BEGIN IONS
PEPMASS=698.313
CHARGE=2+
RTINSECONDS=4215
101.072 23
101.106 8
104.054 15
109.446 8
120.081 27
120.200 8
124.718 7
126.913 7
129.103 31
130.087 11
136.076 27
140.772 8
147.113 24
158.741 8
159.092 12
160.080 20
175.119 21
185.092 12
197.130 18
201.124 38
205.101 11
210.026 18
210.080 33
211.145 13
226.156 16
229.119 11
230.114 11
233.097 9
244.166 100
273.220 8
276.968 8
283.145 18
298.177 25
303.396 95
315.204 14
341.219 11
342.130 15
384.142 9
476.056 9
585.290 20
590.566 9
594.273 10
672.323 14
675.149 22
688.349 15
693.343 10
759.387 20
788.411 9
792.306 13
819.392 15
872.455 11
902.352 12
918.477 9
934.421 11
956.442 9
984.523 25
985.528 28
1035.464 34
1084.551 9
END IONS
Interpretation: MTQTDFSPEDPK (very high, 99%)
Modified residues: none
Molecular formula: C59H90N14O23S
Monoisotopic mass: 1394.6024 Da
Intensity explained: 35%
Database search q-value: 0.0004
Protein: Probable cytochrome P450 6a23 (Cyp6a23, Q9V771)
Position in protein: 377-388
Taxon: Drosophila melanogaster
Fragment matches:
101.072 → immonium Q
104.054 → immonium M
120.081 → immonium F
129.103 → y1-H2O
130.087 → y1-NH3
147.113 → y1
205.101 → a2
226.156 → y2-H2O
233.097 → b2
244.166 → y2
342.130 → internal PED
585.290 → y5
672.323 → y6
819.392 → y7
934.421 → y8
1035.464 → y9

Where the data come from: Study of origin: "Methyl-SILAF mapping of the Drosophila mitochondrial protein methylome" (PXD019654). Organism: Drosophila melanogaster. Proteins were cut into peptides with trypsin. The peptide ions were fragmented by HCD.